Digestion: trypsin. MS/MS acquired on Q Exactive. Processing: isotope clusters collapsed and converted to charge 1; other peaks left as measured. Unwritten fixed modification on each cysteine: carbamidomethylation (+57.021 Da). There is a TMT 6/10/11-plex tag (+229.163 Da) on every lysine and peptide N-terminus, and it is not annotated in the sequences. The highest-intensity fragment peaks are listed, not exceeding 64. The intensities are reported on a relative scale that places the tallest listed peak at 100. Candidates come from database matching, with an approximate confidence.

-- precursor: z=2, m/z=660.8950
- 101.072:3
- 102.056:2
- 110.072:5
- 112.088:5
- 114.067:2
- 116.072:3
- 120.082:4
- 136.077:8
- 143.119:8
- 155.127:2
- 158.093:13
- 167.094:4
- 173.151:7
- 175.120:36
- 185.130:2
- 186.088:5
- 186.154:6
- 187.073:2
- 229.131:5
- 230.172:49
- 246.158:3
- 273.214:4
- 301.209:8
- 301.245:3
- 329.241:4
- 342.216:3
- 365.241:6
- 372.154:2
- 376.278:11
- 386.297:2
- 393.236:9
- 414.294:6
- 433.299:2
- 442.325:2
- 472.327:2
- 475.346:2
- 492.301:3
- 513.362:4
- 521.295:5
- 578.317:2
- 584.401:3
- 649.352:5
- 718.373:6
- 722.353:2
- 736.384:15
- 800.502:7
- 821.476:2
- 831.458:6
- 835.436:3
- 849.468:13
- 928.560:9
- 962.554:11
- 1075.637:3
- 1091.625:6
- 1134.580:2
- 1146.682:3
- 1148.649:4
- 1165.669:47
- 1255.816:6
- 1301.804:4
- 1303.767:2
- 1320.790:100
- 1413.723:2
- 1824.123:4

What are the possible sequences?
YQGASILLAR
Certainty: near certain, 99%

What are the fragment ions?
101.07 [imm(Q)], 112.09 [imm(R-NH3)], 136.08 [imm(Y)], 158.09 [y1-NH3], 175.12 [y1], 229.13 [y2-NH3], 230.17 [whole tag], 246.16 [y2], 342.22 [y3-NH3], 365.24 [a1], 393.24 [b1], 472.33 [y4], 521.30 [b2], 578.32 [b3], 649.35 [b4], 718.37 [b5-H2O], 736.38 [b5], 800.50 [y8], 821.48 [a6], 831.46 [b6-H2O], 849.47 [b6], 928.56 [y9], 962.55 [b7], 1075.64 [b8], 1146.68 [b9], 1320.79 [precursor]